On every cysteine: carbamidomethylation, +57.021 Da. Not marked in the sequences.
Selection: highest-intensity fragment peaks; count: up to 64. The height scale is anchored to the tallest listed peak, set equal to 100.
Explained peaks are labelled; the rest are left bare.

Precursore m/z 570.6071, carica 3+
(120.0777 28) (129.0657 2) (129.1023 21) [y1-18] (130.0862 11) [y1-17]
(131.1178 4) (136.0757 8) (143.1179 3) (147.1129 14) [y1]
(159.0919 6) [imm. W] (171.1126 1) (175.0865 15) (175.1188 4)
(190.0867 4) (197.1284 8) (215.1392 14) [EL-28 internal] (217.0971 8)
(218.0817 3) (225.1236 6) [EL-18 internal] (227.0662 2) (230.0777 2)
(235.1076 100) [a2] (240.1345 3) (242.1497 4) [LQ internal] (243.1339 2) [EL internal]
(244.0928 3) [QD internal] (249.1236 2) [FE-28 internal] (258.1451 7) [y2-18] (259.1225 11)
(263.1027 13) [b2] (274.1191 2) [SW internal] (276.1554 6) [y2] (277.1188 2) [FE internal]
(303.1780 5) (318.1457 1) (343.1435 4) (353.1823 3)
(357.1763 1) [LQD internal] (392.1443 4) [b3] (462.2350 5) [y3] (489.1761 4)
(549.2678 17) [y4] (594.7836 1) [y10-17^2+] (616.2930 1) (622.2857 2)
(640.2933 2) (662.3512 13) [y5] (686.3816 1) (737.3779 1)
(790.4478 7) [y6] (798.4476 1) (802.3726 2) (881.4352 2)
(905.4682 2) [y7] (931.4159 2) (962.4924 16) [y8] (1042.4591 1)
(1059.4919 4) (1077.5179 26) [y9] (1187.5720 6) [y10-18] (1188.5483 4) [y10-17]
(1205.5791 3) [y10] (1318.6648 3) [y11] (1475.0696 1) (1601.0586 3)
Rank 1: DFELQDGDKLSWEK (99%)
Modified residues: none; Molecular formula: C76H112N18O27; Calculated mass: 1708.7944 Da; Precursor error: +2.9 ppm; Explained intensity: 68%; Backbone bonds with an ion: 12 of 13; Precursor neutral mass: 1708.799 Da; Order taken from the database: D1-F2

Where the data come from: The sample was obtained from Schistosoma mansoni. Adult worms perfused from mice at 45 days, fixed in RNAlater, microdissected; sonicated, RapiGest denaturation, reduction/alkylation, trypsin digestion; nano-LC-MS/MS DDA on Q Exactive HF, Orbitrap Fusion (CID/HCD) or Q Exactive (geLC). Conditions of this sample: material: esophageal fragment; time: adult, 45 days after mouse infection. The protease used was trypsin.